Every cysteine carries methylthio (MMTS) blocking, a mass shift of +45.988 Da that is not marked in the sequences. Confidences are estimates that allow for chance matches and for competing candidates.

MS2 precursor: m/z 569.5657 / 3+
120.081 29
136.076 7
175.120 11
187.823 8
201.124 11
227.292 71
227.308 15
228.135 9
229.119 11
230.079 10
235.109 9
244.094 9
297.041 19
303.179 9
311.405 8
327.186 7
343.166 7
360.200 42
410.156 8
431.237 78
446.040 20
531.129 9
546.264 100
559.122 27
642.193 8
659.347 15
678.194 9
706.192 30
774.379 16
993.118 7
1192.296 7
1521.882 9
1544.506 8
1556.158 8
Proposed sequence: M(ox)CCLFINDLDAGAGR - very strong, 99%
PTMs: oxidation on M1 | Elemental formula: C68H111N19O22S5 | Monoisotopic mass: 1705.6755 Da | Intensity explained: 74% | Backbone bonds with an ion: 11 of 14 | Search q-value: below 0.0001 | Neutral mass: 1705.675 Da | Order taken from the database: M1-C2, I6-N7, A13-G14
Fragment assignments:
* 175.12 = y1
* 303.18 = y3
* 360.20 = y4
* 431.24 = y5
* 546.26 = y6
* 659.35 = y7
* 774.38 = y8
* 297.04 = b2
* 446.04 = b3
* 559.12 = b4
* 706.19 = b5
* 642.19 = b5-CH4SO
* 531.13 = a4
* 678.19 = a5
* 201.12 = internal DL-CO
* 228.14 = internal IN
* 229.12 = internal DL
* 230.08 = internal ND
* 244.09 = internal DAG
* 410.16 = internal CLF
* 120.08 = imm. F

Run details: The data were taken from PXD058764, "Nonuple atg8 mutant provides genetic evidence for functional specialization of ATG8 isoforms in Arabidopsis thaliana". Sample source (organism): Arabidopsis thaliana. Experimental condition: strain: Col-0; material: seedlings, 7-day-old; extract: streptavidin pull-down of biotinylated proteins, on-bead trypsin digest. Proteins were proteolysed with trypsin. How were the spectra acquired? On Orbitrap Exploris 480, using HCD.